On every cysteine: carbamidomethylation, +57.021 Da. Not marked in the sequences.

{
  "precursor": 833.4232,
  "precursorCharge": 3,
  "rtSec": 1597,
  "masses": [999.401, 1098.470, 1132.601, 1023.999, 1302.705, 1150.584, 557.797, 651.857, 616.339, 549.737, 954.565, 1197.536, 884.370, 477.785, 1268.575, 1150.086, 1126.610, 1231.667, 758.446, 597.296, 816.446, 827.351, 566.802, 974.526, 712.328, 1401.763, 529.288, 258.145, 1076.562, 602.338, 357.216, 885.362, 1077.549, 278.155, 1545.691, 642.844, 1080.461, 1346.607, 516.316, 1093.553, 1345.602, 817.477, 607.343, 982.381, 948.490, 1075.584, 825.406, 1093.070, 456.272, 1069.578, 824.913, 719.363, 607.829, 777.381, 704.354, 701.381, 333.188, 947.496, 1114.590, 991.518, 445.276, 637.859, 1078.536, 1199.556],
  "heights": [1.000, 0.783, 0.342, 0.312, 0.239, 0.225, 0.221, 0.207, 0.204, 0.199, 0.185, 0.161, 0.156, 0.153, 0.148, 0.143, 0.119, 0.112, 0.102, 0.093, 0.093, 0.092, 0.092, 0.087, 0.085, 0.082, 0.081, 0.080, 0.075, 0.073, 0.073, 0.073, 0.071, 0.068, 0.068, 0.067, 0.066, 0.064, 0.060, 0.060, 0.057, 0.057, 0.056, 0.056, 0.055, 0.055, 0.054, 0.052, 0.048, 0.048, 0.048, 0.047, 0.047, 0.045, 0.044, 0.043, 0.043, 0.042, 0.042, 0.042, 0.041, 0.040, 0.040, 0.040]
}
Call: KLFAENLSATGVAVVNGDDTYASR
How sure: almost certain, 99%
Formula: C108H172N30O38
Error: +1.2 ppm
Matched intensity: 35%
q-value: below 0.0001
Species: Myxococcus xanthus
Observed mass: 2497.248 Da
Residues the ladder does not order: K1-L7, S8-A9, V15-N16, T20-Y21, A22-R24
Annotation: y3 +ASR = 333.188, y5 +TY = 597.296, y6 +D = 712.328, y7 +D = 827.351, y8 +G = 884.370, b7 = 816.446, b9 +SA = 974.526, b10 +T = 1075.584, b11 +G = 1132.601, b11^2 = 566.802, b12 +V = 1231.667, b12^2 = 616.339, b13 +A = 1302.705, b13^2 = 651.857, b14 +V = 1401.763, b14^2 = 701.381, y10-NH3 = 1080.461, b10-H2O^2 = 529.288, b11-H2O = 1114.590, b11-H2O^2 = 557.797, b12-H2O^2 = 607.343, b12-NH3^2 = 607.829, b13-H2O^2 = 642.844, TGV internal = 258.145

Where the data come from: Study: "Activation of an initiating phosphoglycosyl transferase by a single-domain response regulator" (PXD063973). Sample source (organism): Myxococcus xanthus DK 1622. Sample conditions: strain: DK1622 background; material: cells. Digest: trypsin. MS/MS on Orbitrap Exploris 480, fragmentation by HCD.